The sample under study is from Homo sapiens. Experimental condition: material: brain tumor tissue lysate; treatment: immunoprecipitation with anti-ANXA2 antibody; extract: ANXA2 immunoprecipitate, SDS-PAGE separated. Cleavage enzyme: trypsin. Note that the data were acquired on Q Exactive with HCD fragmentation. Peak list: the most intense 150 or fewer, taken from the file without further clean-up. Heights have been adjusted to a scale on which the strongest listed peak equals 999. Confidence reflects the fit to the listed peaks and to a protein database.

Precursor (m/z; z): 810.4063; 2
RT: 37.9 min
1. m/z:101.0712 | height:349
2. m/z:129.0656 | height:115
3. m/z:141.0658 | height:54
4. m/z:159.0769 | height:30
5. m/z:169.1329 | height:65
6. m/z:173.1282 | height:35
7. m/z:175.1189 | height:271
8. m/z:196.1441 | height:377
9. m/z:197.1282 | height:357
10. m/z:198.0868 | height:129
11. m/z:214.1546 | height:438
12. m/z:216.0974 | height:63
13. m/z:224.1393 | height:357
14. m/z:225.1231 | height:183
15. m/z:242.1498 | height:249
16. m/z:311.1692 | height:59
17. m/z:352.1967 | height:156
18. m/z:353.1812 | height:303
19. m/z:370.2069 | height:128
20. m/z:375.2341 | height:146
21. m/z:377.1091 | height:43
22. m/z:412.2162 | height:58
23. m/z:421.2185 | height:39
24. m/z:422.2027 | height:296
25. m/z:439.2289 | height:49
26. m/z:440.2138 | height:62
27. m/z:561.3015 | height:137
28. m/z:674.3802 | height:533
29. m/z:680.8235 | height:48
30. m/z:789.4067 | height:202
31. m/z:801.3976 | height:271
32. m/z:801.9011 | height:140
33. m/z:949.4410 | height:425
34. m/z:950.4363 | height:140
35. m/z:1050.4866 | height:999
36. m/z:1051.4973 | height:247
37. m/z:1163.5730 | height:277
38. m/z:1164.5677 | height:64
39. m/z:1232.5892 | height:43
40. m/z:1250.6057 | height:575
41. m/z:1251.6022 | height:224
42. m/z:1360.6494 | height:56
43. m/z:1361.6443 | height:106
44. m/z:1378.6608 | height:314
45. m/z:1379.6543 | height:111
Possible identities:
#1 QLQSLTC[Carbamidomethyl]DLE[Carbamidomethyl]SLR [fairly confident, 90%]
Mods: carbamidomethylation on C7 and carbamidomethylation on E10
Precursor error: -0.3 ppm
Cleavages seen: 10 of 12
Peak labels: 101.0712 -> a1; 175.1189 -> y1; 198.0868 -> internal QS-H2O; 214.1546 -> a2; 216.0974 -> internal QS; 224.1393 -> b2-H2O; 225.1231 -> b2-NH3; 242.1498 -> b2; 352.1967 -> b3-H2O; 353.1812 -> b3-NH3; 370.2069 -> b3; 375.2341 -> y3; 377.1091 -> internal TC[Carbamidomethyl]D; 439.2289 -> b4-H2O; 440.2138 -> b4-NH3; 561.3015 -> y4; 674.3802 -> y5; 680.8235 -> y11-H2O^2; 789.4067 -> y6; 801.3976 -> precursor-H2O^2; 801.9011 -> precursor-H2O^2 13C; 949.4410 -> y7; 950.4363 -> y7 13C; 1050.4866 -> y8; 1051.4973 -> y8 13C; 1163.5730 -> y9; 1164.5677 -> y9 13C; 1232.5892 -> y10-H2O; 1250.6057 -> y10; 1251.6022 -> y10 13C; 1360.6494 -> y11-H2O; 1361.6443 -> y11-NH3; 1378.6608 -> y11; 1379.6543 -> y11 13C